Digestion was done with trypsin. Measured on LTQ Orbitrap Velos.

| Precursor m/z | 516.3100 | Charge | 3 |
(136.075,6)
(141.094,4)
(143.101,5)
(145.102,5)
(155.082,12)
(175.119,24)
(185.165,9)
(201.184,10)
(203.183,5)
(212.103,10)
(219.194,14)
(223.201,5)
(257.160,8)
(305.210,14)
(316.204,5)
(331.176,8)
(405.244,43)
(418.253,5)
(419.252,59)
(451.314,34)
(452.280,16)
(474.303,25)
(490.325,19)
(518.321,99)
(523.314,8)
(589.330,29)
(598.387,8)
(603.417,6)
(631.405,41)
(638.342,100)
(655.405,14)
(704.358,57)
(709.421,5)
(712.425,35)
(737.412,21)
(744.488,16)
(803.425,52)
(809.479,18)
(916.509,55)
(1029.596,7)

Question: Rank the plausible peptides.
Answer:
- (+304.21)-NVLLVDDSIVR 0.99

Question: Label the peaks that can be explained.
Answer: 175.12 = y1, 257.16 = y2-NH3, 305.21 = tag ion, 419.25 = b1, 474.30 = y4, 490.33 = a2, 518.32 = b2, 589.33 = y5, 603.42 = a3, 631.41 = b3, 704.36 = y6, 744.49 = b4, 803.43 = y7, 916.51 = y8, 1029.60 = y9

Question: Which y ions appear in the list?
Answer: y1, y4, y5, y6, y7, y8 and y9.